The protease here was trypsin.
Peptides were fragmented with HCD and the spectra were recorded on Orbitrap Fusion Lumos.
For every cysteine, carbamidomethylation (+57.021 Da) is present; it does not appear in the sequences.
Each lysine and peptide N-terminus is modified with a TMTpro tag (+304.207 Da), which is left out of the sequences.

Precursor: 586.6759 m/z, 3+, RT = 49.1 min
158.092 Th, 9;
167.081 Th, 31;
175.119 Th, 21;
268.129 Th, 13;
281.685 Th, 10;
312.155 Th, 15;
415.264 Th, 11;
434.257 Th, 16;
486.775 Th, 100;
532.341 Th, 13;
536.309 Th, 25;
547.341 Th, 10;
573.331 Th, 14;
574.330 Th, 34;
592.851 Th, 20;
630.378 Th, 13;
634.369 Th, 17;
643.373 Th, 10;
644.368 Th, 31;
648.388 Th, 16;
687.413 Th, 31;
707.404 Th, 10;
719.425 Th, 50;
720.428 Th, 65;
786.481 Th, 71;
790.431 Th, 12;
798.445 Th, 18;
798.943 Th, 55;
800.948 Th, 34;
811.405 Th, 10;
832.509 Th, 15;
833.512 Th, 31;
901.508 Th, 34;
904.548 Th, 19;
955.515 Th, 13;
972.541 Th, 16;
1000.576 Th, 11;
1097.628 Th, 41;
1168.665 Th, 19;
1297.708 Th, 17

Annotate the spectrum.
y1 at 175.119, y5 at 574.330, y6 at 687.413, y7 at 786.481, y8 at 901.508, y9 at 1000.576, y10 at 1097.628, y11 at 1168.665, y12 at 1297.708, b6 at 972.541, b6^2+ at 486.775, b7^2+ at 536.309, b8^2+ at 592.851, b9^2+ at 643.373, b10^2+ at 707.404, y1-17 at 158.092, b2-17 at 573.331, b3-17 at 644.368, b6-17 at 955.515, b9-18^2+ at 634.369, internal PVD at 312.155

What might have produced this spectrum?
REAPVDVLTQIGR - very high